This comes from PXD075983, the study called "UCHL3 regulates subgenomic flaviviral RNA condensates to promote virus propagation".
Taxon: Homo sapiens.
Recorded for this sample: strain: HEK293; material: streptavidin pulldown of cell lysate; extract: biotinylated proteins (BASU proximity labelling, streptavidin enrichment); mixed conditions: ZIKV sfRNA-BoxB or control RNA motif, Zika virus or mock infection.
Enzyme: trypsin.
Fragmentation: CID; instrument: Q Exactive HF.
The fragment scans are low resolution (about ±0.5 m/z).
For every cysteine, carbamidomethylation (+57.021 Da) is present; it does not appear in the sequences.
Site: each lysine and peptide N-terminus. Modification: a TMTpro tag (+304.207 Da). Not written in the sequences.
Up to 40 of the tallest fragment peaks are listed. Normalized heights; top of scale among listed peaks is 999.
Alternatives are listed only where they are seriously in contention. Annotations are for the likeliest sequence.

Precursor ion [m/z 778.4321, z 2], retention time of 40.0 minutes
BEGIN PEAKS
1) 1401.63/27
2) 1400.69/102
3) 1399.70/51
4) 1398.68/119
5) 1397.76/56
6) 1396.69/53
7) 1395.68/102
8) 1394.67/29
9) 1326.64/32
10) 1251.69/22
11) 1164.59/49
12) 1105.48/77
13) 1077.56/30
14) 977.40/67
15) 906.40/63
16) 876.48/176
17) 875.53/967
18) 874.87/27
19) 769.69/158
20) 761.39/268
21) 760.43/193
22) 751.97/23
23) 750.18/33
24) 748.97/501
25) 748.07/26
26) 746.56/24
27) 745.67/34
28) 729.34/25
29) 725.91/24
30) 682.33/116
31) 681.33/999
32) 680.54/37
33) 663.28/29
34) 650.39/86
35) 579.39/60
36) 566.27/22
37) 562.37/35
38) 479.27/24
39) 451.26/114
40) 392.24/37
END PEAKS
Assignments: 579.39: y2+ +QK | 650.39: y3+ +A | 875.53: y5+ +PQ | 1164.59: y8+ +SSD | 392.24: b1+ +S | 479.27: b2+ +S | 566.27: b3+ +S | 681.33: b4+ +D | 906.40: b6+ +PQ | 977.40: b7+ +A | 1105.48: b8+ +Q | 562.37: y2-NH3+ | 761.39: y4-NH3+ | 663.28: b4-H2O+ | 451.26: y1+ or a2+ | 760.43: b5-H2O+ or y4-H2O+ | 769.69: prec-H2O++ | 682.33: b4+ iso1 | 876.48: y5+ iso1
Peptide call: SSSDPQAQK
Estimated confidence: 0.99
Molecular formula: C53[13C]14H112N14[15N]4O23
Precursor mass error: -0.1 ppm
Intensity explained: 72%
Cleavages seen: 7 of 8
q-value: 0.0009